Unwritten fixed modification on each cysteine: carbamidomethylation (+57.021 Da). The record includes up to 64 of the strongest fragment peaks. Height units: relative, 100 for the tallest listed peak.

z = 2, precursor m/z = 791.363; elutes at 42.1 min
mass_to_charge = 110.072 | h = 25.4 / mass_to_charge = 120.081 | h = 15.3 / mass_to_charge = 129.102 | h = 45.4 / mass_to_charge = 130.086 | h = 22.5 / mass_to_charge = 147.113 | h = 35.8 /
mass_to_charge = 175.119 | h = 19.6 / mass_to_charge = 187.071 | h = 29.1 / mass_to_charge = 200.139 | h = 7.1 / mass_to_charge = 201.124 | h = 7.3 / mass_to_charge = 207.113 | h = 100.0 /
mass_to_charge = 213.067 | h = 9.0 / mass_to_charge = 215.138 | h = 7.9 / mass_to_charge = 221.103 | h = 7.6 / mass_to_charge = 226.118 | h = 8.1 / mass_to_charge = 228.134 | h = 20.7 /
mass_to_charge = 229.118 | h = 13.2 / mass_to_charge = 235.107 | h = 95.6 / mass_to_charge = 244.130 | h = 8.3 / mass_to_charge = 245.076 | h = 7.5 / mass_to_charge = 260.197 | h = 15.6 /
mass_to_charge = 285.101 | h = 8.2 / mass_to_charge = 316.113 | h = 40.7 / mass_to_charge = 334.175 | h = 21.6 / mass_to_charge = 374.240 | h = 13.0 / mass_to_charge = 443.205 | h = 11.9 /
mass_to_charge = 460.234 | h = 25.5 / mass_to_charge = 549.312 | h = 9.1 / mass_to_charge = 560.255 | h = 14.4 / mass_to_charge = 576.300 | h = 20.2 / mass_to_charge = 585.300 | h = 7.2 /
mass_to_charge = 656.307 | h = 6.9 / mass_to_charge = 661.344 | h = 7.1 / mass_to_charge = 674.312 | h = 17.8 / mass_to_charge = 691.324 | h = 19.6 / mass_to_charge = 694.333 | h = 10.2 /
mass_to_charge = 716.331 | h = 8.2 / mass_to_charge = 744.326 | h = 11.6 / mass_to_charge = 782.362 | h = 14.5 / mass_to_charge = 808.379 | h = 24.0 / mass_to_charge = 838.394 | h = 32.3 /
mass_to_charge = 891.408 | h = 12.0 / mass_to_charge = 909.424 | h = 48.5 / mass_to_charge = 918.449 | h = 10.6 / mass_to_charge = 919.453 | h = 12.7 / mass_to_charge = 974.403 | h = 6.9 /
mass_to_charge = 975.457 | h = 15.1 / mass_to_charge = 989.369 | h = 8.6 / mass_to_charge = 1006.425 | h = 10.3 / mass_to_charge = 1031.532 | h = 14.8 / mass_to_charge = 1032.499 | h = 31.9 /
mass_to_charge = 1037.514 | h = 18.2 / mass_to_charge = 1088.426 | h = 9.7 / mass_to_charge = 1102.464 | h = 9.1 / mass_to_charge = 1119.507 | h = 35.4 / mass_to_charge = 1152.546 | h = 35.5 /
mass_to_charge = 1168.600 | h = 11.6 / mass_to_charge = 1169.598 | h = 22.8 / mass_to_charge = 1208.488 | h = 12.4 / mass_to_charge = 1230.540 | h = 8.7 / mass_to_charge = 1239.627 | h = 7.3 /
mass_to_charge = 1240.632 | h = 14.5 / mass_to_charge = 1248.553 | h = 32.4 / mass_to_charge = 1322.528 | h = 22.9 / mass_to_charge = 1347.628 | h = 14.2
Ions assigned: 147.113: y(1)+, 260.197: y(2)+, 374.240: y(3)+, 576.300: y(5)+, 691.324: y(6)+, 838.394: y(7)+, 975.457: y(8)+, 1119.507: y(10)+, 560.255: y(10)++, 1248.553: y(11)+, 1347.628: y(12)+, 674.312: y(12)++, 235.107: b(2)+, 334.175: b(3)+, 744.326: b(7)+, 1006.425: b(9)+, 1208.488: b(11)+, 1322.528: b(12)+, 129.102: y(1)-H2O+, 130.086: y(1)-NH3+, 1230.540: y(11)-H2O+, 207.113: a(2)+, 716.331: a(7)+, 782.362: p-H2O++, 201.124: internal VE-CO, 229.118: internal VE, 110.072: H immonium, 120.081: F immonium
Candidate peptides:
#1 SFVESGHFDSDNIK, probability 99%
Monoisotopic mass: 1580.7107 Da
Explained intensity: 56%
Bonds covered: 10 of 13
Measured neutral mass: 1580.711 Da
Stretches of unproven order: S1-F2, S5-G6, S10-D11
Looks chimeric with: AGVLAHLEEERDLK [z=2] - 228.134: b(3)+, 549.312: b(6)+, 918.449: y(7)+, 1031.532: y(8)+, 1168.600: y(9)+, 1239.627: y(10)+

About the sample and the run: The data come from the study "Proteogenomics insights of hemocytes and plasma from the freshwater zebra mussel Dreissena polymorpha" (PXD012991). Material from Dreissena polymorpha was analysed. Peptides were generated by digestion with trypsin. Data acquired on Q Exactive.